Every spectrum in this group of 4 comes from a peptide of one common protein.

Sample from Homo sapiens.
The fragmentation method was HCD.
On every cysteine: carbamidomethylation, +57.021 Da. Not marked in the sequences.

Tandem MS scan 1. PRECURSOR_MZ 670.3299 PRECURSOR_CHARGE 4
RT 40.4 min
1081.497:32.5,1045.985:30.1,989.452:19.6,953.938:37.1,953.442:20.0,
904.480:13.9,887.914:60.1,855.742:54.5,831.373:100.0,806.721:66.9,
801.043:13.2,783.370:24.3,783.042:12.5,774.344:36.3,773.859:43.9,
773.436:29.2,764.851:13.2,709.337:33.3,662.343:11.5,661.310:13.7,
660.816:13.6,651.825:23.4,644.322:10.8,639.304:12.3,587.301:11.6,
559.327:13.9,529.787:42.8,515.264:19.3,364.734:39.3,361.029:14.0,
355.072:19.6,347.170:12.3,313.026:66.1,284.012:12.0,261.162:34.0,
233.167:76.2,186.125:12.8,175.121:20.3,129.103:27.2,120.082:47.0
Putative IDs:
  LFKKANAMLDEDEDERVDEAALR: 0.90
Identified fragments:
1081.497:32.5 <y19++>,1045.985:30.1 <y18++>,989.452:19.6 <unassigned>,953.938:37.1 <y16++ iso1>,953.442:20.0 <y16++>,
904.480:13.9 <unassigned>,887.914:60.1 <y15++>,855.742:54.5 <unassigned>,831.373:100.0 <y14++>,806.721:66.9 <unassigned>,
801.043:13.2 <unassigned>,783.370:24.3 <unassigned>,783.042:12.5 <unassigned>,774.344:36.3 <unassigned>,773.859:43.9 <y13++>,
773.436:29.2 <unassigned>,764.851:13.2 <y13-H2O++>,709.337:33.3 <y12++>,662.343:11.5 <unassigned>,661.310:13.7 <unassigned>,
660.816:13.6 <unassigned>,651.825:23.4 <y11++>,644.322:10.8 <unassigned>,639.304:12.3 <unassigned>,587.301:11.6 <y10++>,
559.327:13.9 <y5+>,529.787:42.8 <y9++>,515.264:19.3 <unassigned>,364.734:39.3 <unassigned>,361.029:14.0 <unassigned>,
355.072:19.6 <unassigned>,347.170:12.3 <unassigned>,313.026:66.1 <unassigned>,284.012:12.0 <unassigned>,261.162:34.0 <b2+>,
233.167:76.2 <a2+>,186.125:12.8 <b3-H2O++>,175.121:20.3 <y1+>,129.103:27.2 <unassigned>,120.082:47.0 <immonium F>

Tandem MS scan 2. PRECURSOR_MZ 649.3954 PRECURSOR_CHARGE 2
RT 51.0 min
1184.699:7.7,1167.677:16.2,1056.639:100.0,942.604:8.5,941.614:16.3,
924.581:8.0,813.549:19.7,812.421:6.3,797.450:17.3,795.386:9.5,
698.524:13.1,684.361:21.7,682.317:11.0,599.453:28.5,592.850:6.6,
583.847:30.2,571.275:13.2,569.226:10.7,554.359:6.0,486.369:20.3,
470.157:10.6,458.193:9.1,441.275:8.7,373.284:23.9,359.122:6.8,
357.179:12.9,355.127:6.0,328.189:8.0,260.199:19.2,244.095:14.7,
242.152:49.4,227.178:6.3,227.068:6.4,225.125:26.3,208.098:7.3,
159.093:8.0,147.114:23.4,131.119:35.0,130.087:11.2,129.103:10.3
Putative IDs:
  IQDQDVLLLIK: 0.99
Identified fragments:
1184.699:7.7 <y10+>,1167.677:16.2 <y10-NH3+>,1056.639:100.0 <y9+>,942.604:8.5 <unassigned>,941.614:16.3 <y8+>,
924.581:8.0 <y8-NH3+>,813.549:19.7 <y7+>,812.421:6.3 <b7+>,797.450:17.3 <unassigned>,795.386:9.5 <unassigned>,
698.524:13.1 <y6+>,684.361:21.7 <unassigned>,682.317:11.0 <unassigned>,599.453:28.5 <y5+>,592.850:6.6 <y10++>,
583.847:30.2 <y10-H2O++>,571.275:13.2 <unassigned>,569.226:10.7 <unassigned>,554.359:6.0 <unassigned>,486.369:20.3 <y4+>,
470.157:10.6 <unassigned>,458.193:9.1 <int DQDV>,441.275:8.7 <int DVLL>,373.284:23.9 <y3+>,359.122:6.8 <int DQD>,
357.179:12.9 <b3+>,355.127:6.0 <unassigned>,328.189:8.0 <int DVL>,260.199:19.2 <y2+>,244.095:14.7 <int QD>,
242.152:49.4 <b2+>,227.178:6.3 <int LL>,227.068:6.4 <unassigned>,225.125:26.3 <b2-NH3+>,208.098:7.3 <unassigned>,
159.093:8.0 <unassigned>,147.114:23.4 <y1+>,131.119:35.0 <unassigned>,130.087:11.2 <y1-NH3+>,129.103:10.3 <y1-H2O+>

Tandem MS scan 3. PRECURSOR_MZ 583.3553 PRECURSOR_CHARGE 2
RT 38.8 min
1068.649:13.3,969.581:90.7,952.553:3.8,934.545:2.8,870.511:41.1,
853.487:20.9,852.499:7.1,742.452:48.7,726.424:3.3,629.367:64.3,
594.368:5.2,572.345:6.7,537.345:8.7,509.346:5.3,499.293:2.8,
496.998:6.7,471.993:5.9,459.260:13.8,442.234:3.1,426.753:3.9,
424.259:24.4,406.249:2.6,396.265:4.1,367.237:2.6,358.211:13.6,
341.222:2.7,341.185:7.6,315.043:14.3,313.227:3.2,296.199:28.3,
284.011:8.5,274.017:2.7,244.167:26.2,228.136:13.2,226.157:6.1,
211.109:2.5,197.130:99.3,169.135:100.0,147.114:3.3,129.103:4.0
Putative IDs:
  PVVQLGLTNPK: 0.99
Identified fragments:
1068.649:13.3 <y10+>,969.581:90.7 <y9+>,952.553:3.8 <y9-NH3+>,934.545:2.8 <unassigned>,870.511:41.1 <y8+>,
853.487:20.9 <y8-NH3+>,852.499:7.1 <y8-H2O+>,742.452:48.7 <y7+>,726.424:3.3 <unassigned>,629.367:64.3 <y6+>,
594.368:5.2 <b6+>,572.345:6.7 <y5+>,537.345:8.7 <b5+>,509.346:5.3 <a5+>,499.293:2.8 <unassigned>,
496.998:6.7 <unassigned>,471.993:5.9 <unassigned>,459.260:13.8 <y4+>,442.234:3.1 <y4-NH3+>,426.753:3.9 <y8-H2O++>,
424.259:24.4 <b4+>,406.249:2.6 <b4-H2O+>,396.265:4.1 <a4+>,367.237:2.6 <unassigned>,358.211:13.6 <y3+>,
341.222:2.7 <int VQL>,341.185:7.6 <y3-NH3+>,315.043:14.3 <unassigned>,313.227:3.2 <unassigned>,296.199:28.3 <b3+>,
284.011:8.5 <unassigned>,274.017:2.7 <unassigned>,244.167:26.2 <y2+>,228.136:13.2 <int VQ>,226.157:6.1 <y2-H2O+>,
211.109:2.5 <unassigned>,197.130:99.3 <b2+>,169.135:100.0 <a2+>,147.114:3.3 <y1+>,129.103:4.0 <y1-H2O+>

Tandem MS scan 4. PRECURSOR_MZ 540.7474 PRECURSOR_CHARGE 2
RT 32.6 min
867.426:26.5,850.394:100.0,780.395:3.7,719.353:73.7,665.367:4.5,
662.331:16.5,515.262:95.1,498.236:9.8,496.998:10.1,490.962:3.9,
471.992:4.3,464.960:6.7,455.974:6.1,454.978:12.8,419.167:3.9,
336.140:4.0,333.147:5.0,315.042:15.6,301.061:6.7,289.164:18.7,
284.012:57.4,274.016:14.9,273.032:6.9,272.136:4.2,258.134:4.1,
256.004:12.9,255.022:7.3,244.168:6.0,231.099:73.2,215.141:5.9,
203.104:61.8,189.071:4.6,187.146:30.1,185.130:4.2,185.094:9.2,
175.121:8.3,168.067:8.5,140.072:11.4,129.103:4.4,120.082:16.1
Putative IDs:
  TEMGFPENR: 0.99
Identified fragments:
867.426:26.5 <unassigned>,850.394:100.0 <y7+>,780.395:3.7 <unassigned>,719.353:73.7 <y6+>,665.367:4.5 <unassigned>,
662.331:16.5 <y5+>,515.262:95.1 <y4+>,498.236:9.8 <y4-NH3+>,496.998:10.1 <unassigned>,490.962:3.9 <unassigned>,
471.992:4.3 <unassigned>,464.960:6.7 <unassigned>,455.974:6.1 <unassigned>,454.978:12.8 <unassigned>,419.167:3.9 <b4+>,
336.140:4.0 <int MGF>,333.147:5.0 <unassigned>,315.042:15.6 <unassigned>,301.061:6.7 <unassigned>,289.164:18.7 <y2+>,
284.012:57.4 <unassigned>,274.016:14.9 <unassigned>,273.032:6.9 <unassigned>,272.136:4.2 <y2-NH3+>,258.134:4.1 <y4++>,
256.004:12.9 <unassigned>,255.022:7.3 <unassigned>,244.168:6.0 <unassigned>,231.099:73.2 <b2+>,215.141:5.9 <unassigned>,
203.104:61.8 <a2+>,189.071:4.6 <int MG>,187.146:30.1 <unassigned>,185.130:4.2 <unassigned>,185.094:9.2 <unassigned>,
175.121:8.3 <y1+>,168.067:8.5 <unassigned>,140.072:11.4 <unassigned>,129.103:4.4 <unassigned>,120.082:16.1 <immonium F>

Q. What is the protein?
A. Ubiquitin-associated domain-containing protein 1 (UBAC1, Q9BSL1).

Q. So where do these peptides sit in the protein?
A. IQDQDVLLLIK (83-93), LFKKANAMLDEDEDERVDEAALR (176-198), TEMGFPENR (201-209), PVVQLGLTNPK (354-364).

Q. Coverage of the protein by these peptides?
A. Sequence coverage is 13% (54 of 405 residues).